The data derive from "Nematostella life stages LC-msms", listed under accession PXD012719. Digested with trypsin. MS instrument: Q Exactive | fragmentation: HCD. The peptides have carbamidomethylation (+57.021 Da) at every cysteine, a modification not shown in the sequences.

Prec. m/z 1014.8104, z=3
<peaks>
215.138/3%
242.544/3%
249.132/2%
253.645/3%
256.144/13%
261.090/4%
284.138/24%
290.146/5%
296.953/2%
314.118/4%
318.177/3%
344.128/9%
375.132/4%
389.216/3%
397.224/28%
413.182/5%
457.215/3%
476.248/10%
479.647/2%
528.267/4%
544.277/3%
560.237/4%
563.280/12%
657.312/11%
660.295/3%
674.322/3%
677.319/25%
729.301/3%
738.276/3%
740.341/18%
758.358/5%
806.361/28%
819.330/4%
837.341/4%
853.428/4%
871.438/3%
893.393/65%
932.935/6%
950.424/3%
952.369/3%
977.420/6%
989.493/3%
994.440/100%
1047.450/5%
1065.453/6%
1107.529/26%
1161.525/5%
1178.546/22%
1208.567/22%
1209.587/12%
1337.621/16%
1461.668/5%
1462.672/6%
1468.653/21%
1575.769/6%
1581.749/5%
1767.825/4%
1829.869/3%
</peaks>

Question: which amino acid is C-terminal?
Arginine [R].

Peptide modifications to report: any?
None to report.

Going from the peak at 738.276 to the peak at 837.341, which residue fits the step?
The gap equals 99.065 and corresponds to valine (V), which has a residue mass of 99.068.

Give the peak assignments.
- 290.15: y2 +DR
- 389.22: y3 +V
- 476.25: y4 +S
- 563.28: y5 +S
- 677.32: y6 +N
- 806.36: y7 +E
- 893.39: y8 +S
- 994.44: y9 +T
- 1107.53: y10 +L
- 1208.57: y11 +T
- 1337.62: y12 +E
- 1468.65: y13 +M
- 1581.75: y14 +L
- 1767.83: y15 +W
- 932.94: y16^2+ +P
- 989.49: y17^2+ +L
- 375.13: b4
- 738.28: b7 +ESF
- 837.34: b8 +V
- 952.37: b9 +D
- 1065.45: b10 +L
- 1178.55: b11 +L
- 1461.67: b13 +PW
- 660.30: y6-NH3
- 977.42: y9-NH3
- 819.33: b8-H2O
- 1047.45: b10-H2O
- 215.14: internal TL
- 256.14: internal PW-CO
- 261.09: internal ME
- 284.14: internal PW
- 397.22: internal LPW
- 528.27: internal PWLM
- 758.36: internal PWLMET
- 1462.67: b13 M+1

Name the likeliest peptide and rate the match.
GMGEESFVDLLPWLMETLTSENSSVDR [0.99]

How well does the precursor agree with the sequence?
The deviation from the calculated m/z of 1014.8072 is +3.1 ppm.